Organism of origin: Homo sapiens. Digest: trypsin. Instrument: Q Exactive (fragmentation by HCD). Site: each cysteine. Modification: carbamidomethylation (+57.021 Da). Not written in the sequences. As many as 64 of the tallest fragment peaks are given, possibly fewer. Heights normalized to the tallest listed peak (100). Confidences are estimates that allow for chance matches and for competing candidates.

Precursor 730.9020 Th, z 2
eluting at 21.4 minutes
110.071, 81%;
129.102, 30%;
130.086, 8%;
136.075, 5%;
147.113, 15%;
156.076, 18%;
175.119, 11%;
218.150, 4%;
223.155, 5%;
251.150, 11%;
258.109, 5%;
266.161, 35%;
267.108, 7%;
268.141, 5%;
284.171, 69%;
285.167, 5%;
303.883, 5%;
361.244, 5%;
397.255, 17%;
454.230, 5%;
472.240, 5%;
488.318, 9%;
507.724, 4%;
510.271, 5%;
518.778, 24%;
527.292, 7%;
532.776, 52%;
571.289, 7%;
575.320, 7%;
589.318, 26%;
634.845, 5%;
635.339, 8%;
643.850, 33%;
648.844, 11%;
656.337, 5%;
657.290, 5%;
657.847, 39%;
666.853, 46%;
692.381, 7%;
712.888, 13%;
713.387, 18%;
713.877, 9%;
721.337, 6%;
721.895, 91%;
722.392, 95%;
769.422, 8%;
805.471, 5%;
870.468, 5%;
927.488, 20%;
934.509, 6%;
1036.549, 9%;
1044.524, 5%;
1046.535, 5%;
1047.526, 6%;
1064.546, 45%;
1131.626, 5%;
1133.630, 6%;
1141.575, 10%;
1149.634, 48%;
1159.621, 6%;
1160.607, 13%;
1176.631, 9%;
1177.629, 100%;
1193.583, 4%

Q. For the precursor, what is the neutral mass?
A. 1459.789 Da, i.e. (m/z − 1.00728) × 2.

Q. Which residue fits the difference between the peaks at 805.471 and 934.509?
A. A gap of 129.038 fits glutamate (E), residue mass 129.043.

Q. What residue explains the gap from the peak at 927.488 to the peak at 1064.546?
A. Observed 137.058, residue mass 137.059, matched to histidine (H).

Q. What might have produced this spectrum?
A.
1) QRLEEITGHLHK	0.99

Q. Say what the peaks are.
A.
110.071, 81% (Imm-H);
129.102, 30% (y1-H2O);
130.086, 8% (y1-NH3);
136.075, 5% (none);
147.113, 15% (y1);
156.076, 18% (none);
175.119, 11% (none);
218.150, 4% (none);
223.155, 5% (int(HL-CO));
251.150, 11% (int(HL));
258.109, 5% (none);
266.161, 35% (y2-H2O);
267.108, 7% (none);
268.141, 5% (b2-NH3);
284.171, 69% (y2);
285.167, 5% (b2);
303.883, 5% (none);
361.244, 5% (none);
397.255, 17% (y3);
454.230, 5% (none);
472.240, 5% (none);
488.318, 9% (none);
507.724, 4% (none);
510.271, 5% (b4-NH3);
518.778, 24% (none);
527.292, 7% (b4);
532.776, 52% (b9 2+);
571.289, 7% (none);
575.320, 7% (none);
589.318, 26% (b10 2+);
634.845, 5% (none);
635.339, 8% (none);
643.850, 33% (none);
648.844, 11% (b11-H2O 2+);
656.337, 5% (b5);
657.290, 5% (none);
657.847, 39% (b11 2+);
666.853, 46% (none);
692.381, 7% (y6);
712.888, 13% (none);
713.387, 18% (none);
713.877, 9% (none);
721.337, 6% (none);
721.895, 91% (prec-H2O 2+);
722.392, 95% (prec-NH3 2+);
769.422, 8% (b6);
805.471, 5% (y7);
870.468, 5% (b7);
927.488, 20% (b8);
934.509, 6% (y8);
1036.549, 9% (a9);
1044.524, 5% (none);
1046.535, 5% (b9-H2O);
1047.526, 6% (b9-NH3);
1064.546, 45% (b9);
1131.626, 5% (none);
1133.630, 6% (none);
1141.575, 10% (none);
1149.634, 48% (a10);
1159.621, 6% (b10-H2O);
1160.607, 13% (b10-NH3);
1176.631, 9% (y10);
1177.629, 100% (b10);
1193.583, 4% (none)